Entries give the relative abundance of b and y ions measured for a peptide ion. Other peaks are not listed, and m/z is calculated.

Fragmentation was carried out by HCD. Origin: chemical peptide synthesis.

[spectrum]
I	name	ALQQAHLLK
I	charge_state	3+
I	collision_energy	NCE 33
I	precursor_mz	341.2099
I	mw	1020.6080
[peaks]
147.113 / 100 y1
185.128 / 19 b2
255.674 / 9 y4++
260.197 / 49 y2
291.192 / 5 y5++
373.281 / 37 y3
441.246 / 1 b4
510.340 / 26 y4
581.377 / 28 y5
709.436 / 11 y6
837.494 / 2 y7

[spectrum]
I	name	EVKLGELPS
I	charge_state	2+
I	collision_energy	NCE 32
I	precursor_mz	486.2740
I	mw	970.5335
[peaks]
203.103 / 100 y2
229.118 / 1 b2
316.187 / 2 y3
357.213 / 1 b3
470.297 / 4 b4
656.361 / 6 b6
743.430 / 5 y7
769.445 / 8 b7

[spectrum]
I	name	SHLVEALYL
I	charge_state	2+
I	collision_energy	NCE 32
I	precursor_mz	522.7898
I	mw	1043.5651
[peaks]
132.102 / 29 y1
225.098 / 19 b2
295.165 / 49 y2
338.182 / 34 b3
437.251 / 18 b4
566.293 / 24 b5
637.330 / 100 b6
750.414 / 73 b7
913.478 / 9 b8

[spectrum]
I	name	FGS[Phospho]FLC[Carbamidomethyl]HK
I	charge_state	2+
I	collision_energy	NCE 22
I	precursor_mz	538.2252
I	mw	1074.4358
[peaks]
147.113 / 88 y1
205.097 / 56 b2
284.172 / 42 y2
372.096 / 58 b3
436.180 / 96 y6++
444.202 / 100 y3
464.691 / 88 y7++
557.286 / 71 y4
704.355 / 88 y5
871.353 / 32 y6
928.375 / 30 y7
929.338 / 44 b7

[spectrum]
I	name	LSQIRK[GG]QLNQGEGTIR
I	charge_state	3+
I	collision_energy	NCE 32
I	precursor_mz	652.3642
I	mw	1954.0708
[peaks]
175.119 / 21 y1
201.123 / 12 b2
329.182 / 7 b3
446.272 / 33 y4
484.785 / 10 b7++
541.327 / 9 b8++
575.315 / 19 y5
598.367 / 18 b5
632.336 / 100 y6
757.413 / 32 y12++
760.395 / 53 y7
813.955 / 36 y13++
874.438 / 61 y8
877.985 / 44 y14++
921.501 / 78 y15++
968.564 / 15 b7
987.522 / 19 y9
1081.648 / 9 b8